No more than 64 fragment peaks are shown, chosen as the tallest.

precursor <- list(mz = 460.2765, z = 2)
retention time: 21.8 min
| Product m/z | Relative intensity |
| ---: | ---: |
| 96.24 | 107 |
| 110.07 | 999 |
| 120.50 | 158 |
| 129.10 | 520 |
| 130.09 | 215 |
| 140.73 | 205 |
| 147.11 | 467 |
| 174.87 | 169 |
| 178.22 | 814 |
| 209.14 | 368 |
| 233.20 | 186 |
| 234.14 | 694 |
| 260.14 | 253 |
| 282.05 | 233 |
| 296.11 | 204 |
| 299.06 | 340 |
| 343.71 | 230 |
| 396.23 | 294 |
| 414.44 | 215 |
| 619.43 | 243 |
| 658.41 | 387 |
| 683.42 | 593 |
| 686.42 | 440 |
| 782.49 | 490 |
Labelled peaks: 147.11 y1, 234.14 y2, 683.42 y6, 782.49 y7, 686.42 b6, 343.71 b6(2+), 129.10 y1-H2O, 130.09 y1-NH3, 209.14 a2, 658.41 a6, 110.07 imm(H)
Leading candidate: HVRPPVSK
Assignment confidence: confident, 98%
Modifications: none
Chemical formula: C41H70N14O10
Calculated monoisotopic mass: 918.5399 Da
Matched intensity: 61%
Bonds covered: 4 of 7
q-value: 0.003
From protein: ATP-dependent 6-phosphofructokinase, muscle type (PFKM, P08237)
Taxon: Homo sapiens
Residues whose order the peaks leave open: R3-V6

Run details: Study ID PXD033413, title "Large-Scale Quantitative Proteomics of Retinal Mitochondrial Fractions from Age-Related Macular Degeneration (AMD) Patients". Taxon: Homo sapiens. Sample details: material: retinal pigment epithelium, organelle-enriched fraction; clinical group: no AMD (Minnesota Grading System stage 1). Digested with trypsin. Data acquired on Orbitrap Fusion Lumos.